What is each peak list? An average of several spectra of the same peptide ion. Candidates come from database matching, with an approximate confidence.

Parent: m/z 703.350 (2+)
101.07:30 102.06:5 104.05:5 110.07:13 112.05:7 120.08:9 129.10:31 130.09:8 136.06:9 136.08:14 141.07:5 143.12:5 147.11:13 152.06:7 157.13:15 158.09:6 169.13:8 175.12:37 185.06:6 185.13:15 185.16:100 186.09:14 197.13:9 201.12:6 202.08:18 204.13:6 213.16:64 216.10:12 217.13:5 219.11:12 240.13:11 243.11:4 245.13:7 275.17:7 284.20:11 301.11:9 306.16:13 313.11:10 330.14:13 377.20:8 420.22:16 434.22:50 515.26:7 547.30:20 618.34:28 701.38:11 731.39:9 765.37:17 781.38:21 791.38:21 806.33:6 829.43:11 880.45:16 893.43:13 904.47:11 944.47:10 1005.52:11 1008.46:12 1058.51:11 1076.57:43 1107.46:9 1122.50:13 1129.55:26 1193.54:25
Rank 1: LVANDQM(ox)ALGAMR
Certainty: confident
Close rivals: none
PTMs: oxidation on M7
Formula: C57H100N18O19S2
Calculated monoisotopic mass: 1404.6854 Da
Intensity explained: 57%
Backbone bonds with an ion: 11 of 12
Protein's organism: Escherichia coli
Residues the ladder does not order: L1-V2
Fragment assignments:
101.07 → Imm-Q
104.05 → Imm-M
157.13 → int AL-CO
158.09 → y1-NH3
175.12 → y1
185.13 → int AL
185.16 → a2
186.09 → int AN
213.16 → b2
284.20 → b3
301.11 → int AND
306.16 → y2
377.20 → y3
434.22 → y4
547.30 → y5
618.34 → y6
701.38 → y7-CH4SO
765.37 → y7
829.43 → y8-CH4SO
893.43 → y8
944.47 → y9-CH4SO
1008.46 → y9
1058.51 → y10-CH4SO
1122.50 → y10
1129.55 → y11-CH4SO
1193.54 → y11

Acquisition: Sample source (organism): Escherichia coli. Fragmented by HCD.